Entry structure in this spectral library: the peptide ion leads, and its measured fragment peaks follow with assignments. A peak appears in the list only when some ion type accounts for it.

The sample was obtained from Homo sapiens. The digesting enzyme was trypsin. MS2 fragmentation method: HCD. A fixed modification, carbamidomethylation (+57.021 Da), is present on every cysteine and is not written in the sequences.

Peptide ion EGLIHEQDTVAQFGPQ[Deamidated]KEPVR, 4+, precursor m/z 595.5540
[
110.071  9.31 imm(H)
120.081  13.61 imm(F)
143.118  5.67 int(GL-CO)
169.061  5.08 b2-H2O
171.112  4.21 int(GL)
173.128  8.25 int(TV-CO)
175.119  15.06 y1
187.071  5.66 b2
200.103  24.24 int(AQ)
201.123  4.85 int(TV)
251.150  4.18 int(IH)
267.108  6.42 int(HE)
299.171  4.56 int(VAQ)
371.239  24.33 y3
427.740  12.34 y7++
456.251  23.58 y8++
500.281  13.38 y4
503.234  13.68 b9-H2O++
510.192  10.27 int(HEQD)
529.783  49.19 y9++
532.287  13.56 b5-H2O
584.809  19.40 y10-H2O++
585.304  32.74 y10-NH3++
593.814  18.10 y10++
628.378  14.36 y5
629.333  100.00 y11++
656.323  8.12 y17+++
678.866  30.93 y12++
729.389  9.09 y13++
786.906  5.48 y14++
787.408  6.44 y14++ isotope
789.384  13.72 b7-H2O
854.473  16.14 y7
904.415  22.29 b8-H2O
911.496  24.28 y8
1005.461  20.54 b9-H2O
1058.561  19.02 y9
]
Match probability: 99%

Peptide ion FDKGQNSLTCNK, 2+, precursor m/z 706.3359
[
120.081  19.76 imm(F)
129.103  100.00 y1-H2O
130.087  7.37 y1-NH3
147.113  12.68 y1
187.145  2.94 int(LT-CO)
197.129  6.90 int(LT-H2O)
215.140  3.24 int(LT)
235.109  6.95 a2
244.129  15.92 y2-NH3
261.156  18.27 y2
262.086  4.15 int(TC)
263.104  4.01 b2
373.191  6.12 b3-H2O
391.198  3.59 b3
404.161  4.10 y3-NH3
421.187  23.92 y3
430.208  3.11 b4-H2O
448.219  7.84 b4
522.236  23.60 y4
566.780  7.25 y10-NH3++
575.289  47.14 y10++
576.282  12.28 b5
632.805  16.31 y11++
635.316  6.53 y5
697.334  9.16 precursor-H2O++
697.825  22.50 precursor-NH3++
722.351  15.34 y6
819.371  2.41 y7-NH3
836.398  21.85 y7
964.455  3.79 y8
1004.446  3.96 y9-NH3
1021.474  41.80 y9
]
Match probability: 99%

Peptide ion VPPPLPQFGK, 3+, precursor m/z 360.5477
[
120.081  16.05 imm(F)
129.103  28.42 y1-H2O
130.087  13.29 y1-NH3
147.113  17.26 y1
167.118  7.28 int(PP-CO)
169.134  27.37 a2
183.150  10.95 int(PL-CO)
186.124  10.41 y2-H2O
195.113  23.78 int(PP)
197.129  31.40 b2
198.123  8.58 int(PQ-CO)
204.135  37.06 y2
205.097  1.86 int(FG)
211.145  7.45 int(PL)
226.119  52.20 int(PQ)
266.186  7.35 a3
280.148  8.81 y5-NH3++
288.661  33.47 y5++
292.167  4.61 int(PPP)
294.182  54.88 b3
308.198  14.31 int(PPL)
333.156  5.63 int(QFG)
333.193  2.37 y3-H2O
351.203  84.42 y3
363.240  35.08 a4
373.189  21.00 int(PQF)
391.235  88.77 b4
393.732  2.75 y7++
405.251  49.56 int(PPPL)
430.207  5.86 int(PQFG)
433.743  1.83 y8-NH3++
442.256  15.76 y8++
461.253  14.12 y4-H2O
462.235  41.43 y4-NH3
476.325  8.45 a5
479.263  16.35 y4
504.319  25.98 b5
533.308  5.58 int(PPLPQ)
576.315  100.00 y5
689.400  2.68 y6
786.450  13.48 y7
883.499  2.29 y8
]
Match probability: 98%

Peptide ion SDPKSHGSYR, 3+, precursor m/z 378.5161
[
110.072  37.65 imm(H)
112.087  6.33 imm(R-NH3)
136.076  7.27 imm(Y)
158.092  9.76 y1-NH3
175.072  54.14 a2
175.119  48.13 y1
197.105  5.50 int(SH-CO)
203.067  34.26 b2
225.099  14.42 int(SH)
226.156  24.89 int(PK)
310.151  27.79 y5++
311.163  100.00 y8+++
313.189  7.22 int(PKS)
338.182  7.16 y2
344.662  7.34 y6-H2O++
353.194  5.95 int(KSH)
353.667  25.39 y6++
408.711  6.36 y7-H2O++
409.206  8.80 y7-NH3++
417.715  39.22 y7++
425.214  9.40 y3
457.237  6.78 y8-H2O++
457.733  7.89 y8-NH3++
466.242  59.79 y8++
482.236  55.19 y4
619.295  22.42 y5
688.317  7.15 y6-H2O
706.327  72.08 y6
834.420  8.31 y7
]
Match probability: 99%

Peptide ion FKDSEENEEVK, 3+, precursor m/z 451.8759
[
102.055  46.36 imm(E)
120.081  100.00 imm(F)
129.102  75.54 y1-H2O
130.086  27.29 y1-NH3
147.112  50.93 y1
226.081  4.37 int(EN-H2O)
228.169  3.05 y2-H2O
241.080  3.44 int(EE-H2O)
244.092  3.73 int(EN)
244.128  4.39 int(KD)
246.181  30.74 y2
259.091  3.08 int(EE)
276.169  14.10 b2
357.211  19.68 y3-H2O
368.659  4.90 b6++
373.133  9.81 int(EEN)
375.222  9.70 y3
391.199  4.77 b3
478.230  3.50 b4
486.252  5.23 y4-H2O
504.265  21.09 y4
589.254  8.29 b5-H2O
601.276  9.32 y5-NH3
607.263  8.50 b5
618.310  33.30 y5
729.339  3.18 y6-H2O
730.318  4.19 y6-NH3
736.309  3.60 b6
]
Match probability: 99%